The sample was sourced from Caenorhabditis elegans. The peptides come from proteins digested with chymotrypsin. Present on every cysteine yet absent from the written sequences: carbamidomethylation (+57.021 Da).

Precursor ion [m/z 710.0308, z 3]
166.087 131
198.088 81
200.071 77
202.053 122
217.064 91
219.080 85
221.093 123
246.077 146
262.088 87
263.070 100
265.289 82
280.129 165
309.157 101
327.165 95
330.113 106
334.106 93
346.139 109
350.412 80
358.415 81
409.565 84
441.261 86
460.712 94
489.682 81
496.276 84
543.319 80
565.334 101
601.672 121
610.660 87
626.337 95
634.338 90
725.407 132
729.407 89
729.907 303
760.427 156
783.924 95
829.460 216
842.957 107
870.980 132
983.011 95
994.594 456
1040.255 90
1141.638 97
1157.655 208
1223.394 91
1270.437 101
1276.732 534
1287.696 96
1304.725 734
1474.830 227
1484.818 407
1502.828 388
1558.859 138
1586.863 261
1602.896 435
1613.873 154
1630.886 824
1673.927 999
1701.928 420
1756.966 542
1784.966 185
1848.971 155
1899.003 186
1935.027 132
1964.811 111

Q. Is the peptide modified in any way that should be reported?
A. Yes, modified as follows: oxidation on M16.

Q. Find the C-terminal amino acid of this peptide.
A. F, that is, phenylalanine.

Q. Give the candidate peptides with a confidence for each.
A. RGNLANVIRYFPTQAM(ox)NF
Chance of being right: 99%
Other candidates: -

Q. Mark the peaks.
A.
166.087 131 y1
198.088 81 none
200.071 77 none
202.053 122 none
217.064 91 none
219.080 85 none
221.093 123 none
246.077 146 none
262.088 87 none
263.070 100 none
265.289 82 none
280.129 165 y2
309.157 101 PTQ-H2O internal
327.165 95 PTQ internal
330.113 106 none
334.106 93 none
346.139 109 none
350.412 80 none
358.415 81 none
409.565 84 none
441.261 86 b4
460.712 94 none
489.682 81 none
496.276 84 none
543.319 80 none
565.334 101 none
601.672 121 none
610.660 87 none
626.337 95 b6
634.338 90 none
725.407 132 b7
729.407 89 none
729.907 303 none
760.427 156 none
783.924 95 none
829.460 216 none
842.957 107 b15-NH3++
870.980 132 none
983.011 95 none
994.594 456 b9
1040.255 90 none
1141.638 97 none
1157.655 208 b10
1223.394 91 none
1270.437 101 none
1276.732 534 a11
1287.696 96 b11-NH3
1304.725 734 b11
1474.830 227 a13
1484.818 407 b13-H2O
1502.828 388 b13
1558.859 138 none
1586.863 261 none
1602.896 435 a14
1613.873 154 b14-NH3
1630.886 824 b14
1673.927 999 a15
1701.928 420 b15
1756.966 542 none
1784.966 185 b16-CH4SO
1848.971 155 b16
1899.003 186 b17-CH4SO
1935.027 132 none
1964.811 111 none

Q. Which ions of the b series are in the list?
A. b4, b6, b7, b9, b10, b11, b13, b14, b15 and b16.